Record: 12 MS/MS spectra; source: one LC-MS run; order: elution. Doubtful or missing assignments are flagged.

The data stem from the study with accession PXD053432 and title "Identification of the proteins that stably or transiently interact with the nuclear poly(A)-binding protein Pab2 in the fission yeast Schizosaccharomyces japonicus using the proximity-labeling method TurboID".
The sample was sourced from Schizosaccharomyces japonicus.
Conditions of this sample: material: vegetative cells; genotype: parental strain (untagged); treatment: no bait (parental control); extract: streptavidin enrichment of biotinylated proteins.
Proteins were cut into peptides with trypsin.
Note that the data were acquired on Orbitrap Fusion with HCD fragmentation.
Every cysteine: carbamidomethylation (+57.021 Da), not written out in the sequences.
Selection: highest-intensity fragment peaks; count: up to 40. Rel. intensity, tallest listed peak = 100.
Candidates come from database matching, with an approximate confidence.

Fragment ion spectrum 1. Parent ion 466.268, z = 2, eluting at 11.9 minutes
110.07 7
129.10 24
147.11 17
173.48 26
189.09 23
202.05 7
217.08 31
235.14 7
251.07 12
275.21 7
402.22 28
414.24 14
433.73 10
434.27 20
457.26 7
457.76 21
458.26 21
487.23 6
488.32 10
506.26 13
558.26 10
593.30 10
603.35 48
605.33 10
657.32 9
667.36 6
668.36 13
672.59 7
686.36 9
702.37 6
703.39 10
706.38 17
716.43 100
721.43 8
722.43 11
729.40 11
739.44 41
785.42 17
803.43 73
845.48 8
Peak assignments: 147.11 [y1 +K], 706.38 [y6], 803.43 [y7 +P], 402.22 [y7 2+], 686.36 [b6], 785.42 [b7 +V], 129.10 [y1-H2O], 739.44 [y7-CH4SO], 721.43 [b7-CH4SO], 434.27 [parent-CH4SO 2+], 457.26 [parent-H2O 2+], 457.76 [parent-NH3 2+], 558.26 [int PLM[+15.9949]EA], 657.32 [int PLM[+15.9949]EAV], 458.26 [parent-NH3 2+ isotope]
Sequence: KPLM[+15.9949]EAVK (strong, 85%) or another sequence or form (very weak, 15%)
Mods: oxidation on M4 | Formula: C41H74N10O12S | Intensity explained: 44% | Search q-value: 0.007 | Stretches of unproven order: L3-A6
Likely interfering peptide: SEIDNVKK/2 at m/z 466.76, with 217.08 [b2], 275.21 [y2], 488.32 [y4], 603.35 [y5], 716.43 [y6], 845.48 [y7]

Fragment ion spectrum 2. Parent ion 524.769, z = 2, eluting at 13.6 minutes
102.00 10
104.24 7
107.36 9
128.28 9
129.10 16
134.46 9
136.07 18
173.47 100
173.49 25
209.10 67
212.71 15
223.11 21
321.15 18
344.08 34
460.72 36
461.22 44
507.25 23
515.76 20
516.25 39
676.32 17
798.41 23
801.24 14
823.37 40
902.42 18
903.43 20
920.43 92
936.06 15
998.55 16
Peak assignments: 676.32 [y6], 823.37 [y7 +F], 920.43 [y8 +P], 460.72 [y8 2+], 902.42 [b8], 129.10 [y1-H2O], 515.76 [parent-H2O 2+], 516.25 [parent-NH3 2+]
Sequence: KPFEEEAAK (strong, 85%) or another sequence or form (very weak, 15%)
Mods: none | Formula: C47H73N11O16 | Intensity explained: 36% | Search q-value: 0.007 | Stretches of unproven order: E4-A8

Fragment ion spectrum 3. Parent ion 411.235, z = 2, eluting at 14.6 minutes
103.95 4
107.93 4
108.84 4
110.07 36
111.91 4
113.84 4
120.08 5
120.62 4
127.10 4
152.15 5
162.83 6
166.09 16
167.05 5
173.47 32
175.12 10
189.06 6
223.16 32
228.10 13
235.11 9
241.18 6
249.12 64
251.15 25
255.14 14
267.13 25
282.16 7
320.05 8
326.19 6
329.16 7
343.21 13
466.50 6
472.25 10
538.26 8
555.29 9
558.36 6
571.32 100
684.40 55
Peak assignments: 175.12 [y1 +R], 343.21 [y3 +AP], 472.25 [y4 +E], 571.32 [y5 +V], 684.40 [y6 +L], 251.15 [b2 +HL], 255.14 [y2-NH3], 326.19 [y3-NH3], 223.16 [a2], 110.07 [immonium H]
Sequence: HLVEAPR (strong, 90%)
Mods: none | Formula: C36H60N12O10 | Intensity explained: 53% | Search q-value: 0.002 | Stretches of unproven order: A5-P6

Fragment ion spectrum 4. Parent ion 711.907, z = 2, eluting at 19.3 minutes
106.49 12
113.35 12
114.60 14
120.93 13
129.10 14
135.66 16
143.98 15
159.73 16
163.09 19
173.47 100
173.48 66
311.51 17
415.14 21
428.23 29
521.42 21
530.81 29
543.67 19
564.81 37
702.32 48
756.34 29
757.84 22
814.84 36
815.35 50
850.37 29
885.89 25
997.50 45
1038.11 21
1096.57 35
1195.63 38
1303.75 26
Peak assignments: 428.23 [y4], 997.50 [y9], 1096.57 [y10 +V], 1195.63 [y11 +V], 129.10 [y1-H2O]
Sequence: KVVVLQNVDHGSK (strong, 90%)
Mods: none | Formula: C62H107N19O19 | Intensity explained: 18% | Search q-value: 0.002 | Stretches of unproven order: K1-V2, L5-D9, H10-K13

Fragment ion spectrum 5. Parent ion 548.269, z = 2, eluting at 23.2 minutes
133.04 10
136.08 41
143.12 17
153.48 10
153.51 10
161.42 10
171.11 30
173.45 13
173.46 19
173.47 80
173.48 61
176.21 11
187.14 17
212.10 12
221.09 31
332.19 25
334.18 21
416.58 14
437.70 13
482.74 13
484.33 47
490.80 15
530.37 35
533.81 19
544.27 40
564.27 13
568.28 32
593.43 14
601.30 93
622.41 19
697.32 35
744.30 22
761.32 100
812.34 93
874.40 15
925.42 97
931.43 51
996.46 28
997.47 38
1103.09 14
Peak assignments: 568.28 [y5], 697.32 [y6 +E], 812.34 [y7 +D], 925.42 [y8 +L], 996.46 [y9 +A], 171.11 [b2 +VA], 931.43 [b9-H2O], 143.12 [a2], 136.08 [immonium Y]
Sequence: VALDEYGNSK (strong, 90%)
Mods: none | Formula: C47H74N12O18 | Intensity explained: 33% | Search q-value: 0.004 | Stretches of unproven order: Y6-K10

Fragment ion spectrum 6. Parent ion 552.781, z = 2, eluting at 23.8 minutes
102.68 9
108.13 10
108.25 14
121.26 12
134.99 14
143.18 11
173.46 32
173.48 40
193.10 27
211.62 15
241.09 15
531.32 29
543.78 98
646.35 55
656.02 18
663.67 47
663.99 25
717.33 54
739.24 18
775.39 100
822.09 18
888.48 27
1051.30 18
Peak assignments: 531.32 [y4], 646.35 [y5 +D], 775.39 [y6 +E], 888.48 [y7 +I], 543.78 [parent-H2O 2+]
Sequence: ESIEDDIKR (strong, 90%)
Mods: none | Formula: C45H77N13O19 | Intensity explained: 44% | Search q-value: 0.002 | Stretches of unproven order: E1-S2, D6-R9

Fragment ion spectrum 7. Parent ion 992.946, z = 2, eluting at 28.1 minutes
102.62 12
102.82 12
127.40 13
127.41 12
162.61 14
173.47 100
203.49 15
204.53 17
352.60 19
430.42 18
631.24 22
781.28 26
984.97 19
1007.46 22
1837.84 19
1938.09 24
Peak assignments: no ion series assigned
Sequence: no peptide assigned

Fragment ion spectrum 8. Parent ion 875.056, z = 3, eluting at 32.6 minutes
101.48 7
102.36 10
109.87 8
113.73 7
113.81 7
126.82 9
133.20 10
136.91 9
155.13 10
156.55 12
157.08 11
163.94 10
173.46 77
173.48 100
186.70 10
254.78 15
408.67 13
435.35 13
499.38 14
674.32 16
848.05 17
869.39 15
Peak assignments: no ion series assigned
Sequence: no reliable match

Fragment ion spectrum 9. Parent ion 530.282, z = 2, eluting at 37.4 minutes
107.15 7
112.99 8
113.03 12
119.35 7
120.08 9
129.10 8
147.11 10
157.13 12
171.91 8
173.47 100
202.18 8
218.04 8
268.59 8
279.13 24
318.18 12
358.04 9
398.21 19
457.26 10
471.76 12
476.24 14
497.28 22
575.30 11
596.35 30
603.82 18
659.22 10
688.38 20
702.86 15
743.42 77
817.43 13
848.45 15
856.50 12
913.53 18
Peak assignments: 147.11 [y1 +K], 575.30 [y5], 688.38 [y6 +L], 817.43 [y7 +E], 129.10 [y1-H2O]
Sequence: ELELVDVDK (strong, 90%)
Mods: none | Formula: C46H78N10O18 | Intensity explained: 11% | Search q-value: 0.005 | Stretches of unproven order: E1-L2, V5-D8
Likely interfering peptide: FGIFVVHNK/2 at m/z 530.80, with 318.18 [b3], 398.21 [y3], 497.28 [y4], 596.35 [y5], 743.42 [y6], 856.50 [y7], 913.53 [y8]

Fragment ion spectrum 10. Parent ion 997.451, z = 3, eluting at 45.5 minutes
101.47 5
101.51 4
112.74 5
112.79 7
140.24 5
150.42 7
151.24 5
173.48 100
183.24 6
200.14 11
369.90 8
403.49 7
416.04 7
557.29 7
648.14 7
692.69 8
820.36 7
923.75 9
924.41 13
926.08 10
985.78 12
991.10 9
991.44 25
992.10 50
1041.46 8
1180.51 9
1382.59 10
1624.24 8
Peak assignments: no ion series assigned
Sequence: unidentified

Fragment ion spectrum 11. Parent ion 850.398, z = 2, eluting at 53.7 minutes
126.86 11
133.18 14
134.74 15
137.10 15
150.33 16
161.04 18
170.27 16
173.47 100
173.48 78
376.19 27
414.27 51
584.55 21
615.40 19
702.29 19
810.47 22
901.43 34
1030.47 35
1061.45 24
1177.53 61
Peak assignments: 414.27 [y4], 901.43 [y8], 1030.47 [y9 +E], 1177.53 [y10 +F], 376.19 [b3 +FDI]
Sequence: FDIFFENEEDPVAK (strong, 90%)
Mods: none | Formula: C79H110N16O26 | Intensity explained: 35% | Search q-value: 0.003 | Stretches of unproven order: F1-I3, N7-D10, P11-K14

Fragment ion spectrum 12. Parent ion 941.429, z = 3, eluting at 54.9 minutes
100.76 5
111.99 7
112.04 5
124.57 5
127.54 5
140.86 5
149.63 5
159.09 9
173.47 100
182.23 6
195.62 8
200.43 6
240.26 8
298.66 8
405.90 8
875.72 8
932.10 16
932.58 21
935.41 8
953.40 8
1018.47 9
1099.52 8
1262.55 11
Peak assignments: no ion series assigned
Sequence: no confident match